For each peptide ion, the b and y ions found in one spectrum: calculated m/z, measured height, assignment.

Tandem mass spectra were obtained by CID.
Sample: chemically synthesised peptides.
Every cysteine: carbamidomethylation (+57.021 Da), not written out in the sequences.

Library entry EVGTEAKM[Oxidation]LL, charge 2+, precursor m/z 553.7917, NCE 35
229.12 11 b2
245.19 6 y2
296.18 3 y5 2+
358.18 4 b7 2+
387.19 13 b4
392.22 4 y3
411.23 3 y7 2+
431.70 17 b8 2+
439.74 14 y8 2+
488.24 100 b9 2+
489.27 26 y9 2+
516.23 64 b5
520.32 24 y4
587.27 7 b6
591.35 24 y5
715.36 2 b7
720.40 17 y6
821.44 4 y7
862.40 12 b8
878.47 36 y8
975.48 19 b9
977.53 4 y9

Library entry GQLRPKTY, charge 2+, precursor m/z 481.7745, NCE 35
182.08 17 y1
186.09 16 b2
283.13 33 y2
299.17 3 b3
340.71 4 b6 2+
389.23 6 y6 2+
391.24 77 b7 2+
411.22 2 y3
453.26 6 y7 2+
455.27 41 b4
508.28 20 y4
552.33 2 b5
664.38 14 y5
680.42 100 b6
777.46 23 y6
781.47 9 b7

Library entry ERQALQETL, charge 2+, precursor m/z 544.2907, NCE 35
233.15 13 y2
243.13 2 b4 2+
286.15 3 b2
299.67 1 b5 2+
362.19 10 y3
363.70 2 b6 2+
414.21 8 b3
428.22 3 b7 2+
478.74 100 b8 2+
479.77 17 y8 2+
485.25 4 b4
490.25 17 y4
598.33 19 b5
603.33 4 y5
726.39 20 b6
802.43 3 y7
855.43 16 b7
956.48 4 b8
958.53 2 y8

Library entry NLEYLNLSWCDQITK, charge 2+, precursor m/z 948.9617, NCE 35
357.18 7 b3
361.24 3 y3
489.30 8 y4
520.24 10 b4
604.33 10 y5
633.32 13 b5
689.35 2 y11 2+
747.37 9 b6
764.36 28 y6
770.88 3 y12 2+
835.40 10 y13 2+
860.45 38 b7
891.94 4 y14 2+
1037.47 100 y8
1133.56 7 b9
1150.56 24 y9
1264.60 45 y10
1293.59 3 b10
1377.68 19 y11
1408.62 5 b11
1536.68 5 b12
1540.75 19 y12
1649.76 11 b13
1669.79 1 y13
1750.81 3 b14

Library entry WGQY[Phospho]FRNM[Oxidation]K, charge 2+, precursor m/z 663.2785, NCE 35
294.15 1 y2
372.17 5 b3
408.19 2 y3
477.70 3 y6 2+
516.71 2 b7 2+
541.73 10 y7 2+
564.29 8 y4
570.24 19 y8 2+
590.23 6 b8 2+
615.20 100 b4
711.36 15 y5
762.26 3 b5
918.37 4 b6
954.39 10 y6
1032.41 3 b7
1082.45 2 y7
1139.47 3 y8
1179.44 2 b8

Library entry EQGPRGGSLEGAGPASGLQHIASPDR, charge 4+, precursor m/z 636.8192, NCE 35
258.11 2 b2
284.65 1 b5 2+
313.16 1 b6 2+
315.13 1 b3
329.68 1 y6 2+
341.67 7 b7 2+
346.19 2 y9 3+
365.20 1 y10 3+
387.20 3 y3
394.21 1 y11 3+
398.21 2 y7 2+
412.18 2 b4
441.73 3 b9 2+
450.24 33 y13 3+
462.24 2 y8 2+
469.24 19 y14 3+
474.23 5 y4
492.92 4 y15 3+
506.25 12 b10 2+
511.93 12 y16 3+
518.78 5 y9 2+
534.76 8 b11 2+
545.27 12 y5
547.29 19 y10 2+
554.94 10 y17 3+
568.28 6 b5
570.28 22 b12 2+
590.81 22 y11 2+
592.64 11 y18 3+
598.79 31 b13 2+
621.65 9 y19 3+
625.31 5 b6
626.33 38 y12 2+
629.64 1 b20 3+
647.31 1 b14 2+
658.35 4 y6
659.66 3 y21 3+
667.34 3 b21 3+
674.85 100 y13 2+
682.33 4 b7
691.02 6 b22 3+
703.36 87 y14 2+
711.70 3 y22 3+
720.03 3 b23 3+
726.35 7 b16 2+
738.88 12 y15 2+
744.05 4 y23 3+
752.38 6 b24 3+
754.86 5 b17 2+
763.06 23 y24 3+
767.39 52 y16 2+
769.36 4 b8
790.72 4 b25 3+
795.41 4 y7
805.74 6 y25 3+
811.40 6 b18 2+
831.91 9 y17 2+
875.43 2 b19 2+
882.44 7 b9
1011.49 4 b10
1068.51 1 b11
1139.54 2 b12
1196.57 2 b13